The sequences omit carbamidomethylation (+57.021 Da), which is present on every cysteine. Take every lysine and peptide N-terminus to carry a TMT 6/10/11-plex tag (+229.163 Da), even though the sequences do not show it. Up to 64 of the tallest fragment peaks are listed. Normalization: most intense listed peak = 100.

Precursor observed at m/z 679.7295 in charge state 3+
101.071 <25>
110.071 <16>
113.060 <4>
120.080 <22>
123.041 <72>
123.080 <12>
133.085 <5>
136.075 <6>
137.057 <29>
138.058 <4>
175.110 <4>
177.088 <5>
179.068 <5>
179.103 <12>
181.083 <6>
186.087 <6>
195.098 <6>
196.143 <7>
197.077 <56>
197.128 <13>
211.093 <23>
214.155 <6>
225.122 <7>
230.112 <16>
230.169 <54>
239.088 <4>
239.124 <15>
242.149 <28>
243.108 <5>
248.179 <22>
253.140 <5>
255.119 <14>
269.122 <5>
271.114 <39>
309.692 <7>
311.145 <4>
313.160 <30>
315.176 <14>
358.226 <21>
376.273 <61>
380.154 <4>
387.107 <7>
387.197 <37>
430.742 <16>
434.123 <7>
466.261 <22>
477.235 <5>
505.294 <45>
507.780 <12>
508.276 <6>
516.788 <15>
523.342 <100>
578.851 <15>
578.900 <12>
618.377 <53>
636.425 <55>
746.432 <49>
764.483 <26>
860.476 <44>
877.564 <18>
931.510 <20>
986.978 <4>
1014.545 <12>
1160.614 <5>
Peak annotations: 376.273 is y(1) +K, 523.342 is y(2) +F, 636.425 is y(3) +L, 764.483 is y(4) +Q, 877.564 is y(5) +L, 358.226 is b(1) +Q, 505.294 is b(2) +F, 618.377 is b(3) +L, 746.432 is b(4) +Q, 860.476 is b(5) +N, 931.510 is b(6) +A, 1160.614 is b(8) +TQ, 1014.545 is b(7)-18, 186.087 is int NA, 214.155 is int LQ-28, 230.112 is int TQ, 242.149 is int LQ, 243.108 is int QN, 101.071 is Imm-Q, 120.080 is Imm-F, 230.169 is intact tag
Peptide call: QFLQNATQLQLFK [99%]
Formula: C89[13C]8H155N21[15N]2O24
Precursor error: -7.7 ppm
Backbone bonds with an ion: 11 of 12
Source protein: DENN domain-containing protein 1A (Dennd1a, Q8K382)
Taxon: Mus musculus
Measured neutral mass: 2036.167 Da
Order not shown by the fragments: T7-Q8

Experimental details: Taxon: Mus musculus. Sample details: material: CD4+ T cell blasts; extract: streptavidin affinity purification; mixed: p110δ-AviTag vs control pull-down, unstimulated vs TCR-stimulated. Proteins were proteolysed with trypsin. Instrument: Q Exactive Plus; fragmentation: HCD.